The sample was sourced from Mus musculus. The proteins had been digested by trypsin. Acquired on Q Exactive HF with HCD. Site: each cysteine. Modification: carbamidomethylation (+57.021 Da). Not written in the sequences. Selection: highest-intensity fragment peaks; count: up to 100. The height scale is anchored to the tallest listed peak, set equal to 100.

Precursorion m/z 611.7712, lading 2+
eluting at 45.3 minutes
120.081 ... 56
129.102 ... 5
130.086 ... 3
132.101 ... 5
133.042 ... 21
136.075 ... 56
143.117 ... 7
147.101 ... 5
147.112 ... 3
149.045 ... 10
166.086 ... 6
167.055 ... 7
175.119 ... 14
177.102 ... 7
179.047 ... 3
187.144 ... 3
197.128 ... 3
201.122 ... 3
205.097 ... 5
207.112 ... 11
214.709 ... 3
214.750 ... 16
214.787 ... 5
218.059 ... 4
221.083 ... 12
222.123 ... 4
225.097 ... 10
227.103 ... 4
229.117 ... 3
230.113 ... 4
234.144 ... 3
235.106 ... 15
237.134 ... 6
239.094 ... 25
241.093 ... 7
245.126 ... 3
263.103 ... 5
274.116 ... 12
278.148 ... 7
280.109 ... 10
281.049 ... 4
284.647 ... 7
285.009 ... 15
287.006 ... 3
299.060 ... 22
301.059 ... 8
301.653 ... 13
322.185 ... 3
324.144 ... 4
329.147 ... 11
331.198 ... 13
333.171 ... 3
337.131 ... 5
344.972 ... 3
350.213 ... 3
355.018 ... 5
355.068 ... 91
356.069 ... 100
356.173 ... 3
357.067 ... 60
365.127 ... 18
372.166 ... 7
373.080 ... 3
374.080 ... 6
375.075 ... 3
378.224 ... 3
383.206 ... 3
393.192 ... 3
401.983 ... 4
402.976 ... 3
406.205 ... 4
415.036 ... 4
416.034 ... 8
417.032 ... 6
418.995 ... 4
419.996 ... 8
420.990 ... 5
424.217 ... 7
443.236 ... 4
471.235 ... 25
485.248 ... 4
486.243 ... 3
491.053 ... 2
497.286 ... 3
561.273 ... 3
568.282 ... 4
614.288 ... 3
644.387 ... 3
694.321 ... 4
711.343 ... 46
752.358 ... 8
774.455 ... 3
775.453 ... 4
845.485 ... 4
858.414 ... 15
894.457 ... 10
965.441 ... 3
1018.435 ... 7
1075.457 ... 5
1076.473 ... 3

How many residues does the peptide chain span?
Residue count: 9.

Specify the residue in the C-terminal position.
Arginine (R)

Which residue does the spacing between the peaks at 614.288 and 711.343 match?
With a residue mass of 97.053, proline (P) matches the gap of 97.055.

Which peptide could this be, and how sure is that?
FGCFPEYFR
Confidence in the match: firm, 99%

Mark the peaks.
  120.08 imm(F)
  133.04 imm(C(cam))
  136.08 imm(Y)
  175.12 y1
  177.10 a2
  205.10 b2
  322.19 y2
  337.13 a3
  356.17 y5²⁺
  365.13 b3
  485.25 y3
  614.29 y4
  694.32 y5-NH3
  711.34 y5
  858.41 y6
  1018.44 y7
  1075.46 y8

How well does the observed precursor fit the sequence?
theoretical_mz=611.7711; error=+0.1 ppm.

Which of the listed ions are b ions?
b2 and b3.

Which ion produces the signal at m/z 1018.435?
What appears at m/z 1018.435 is y7, namely the last 7 residues (CFPEYFR), charge 1+.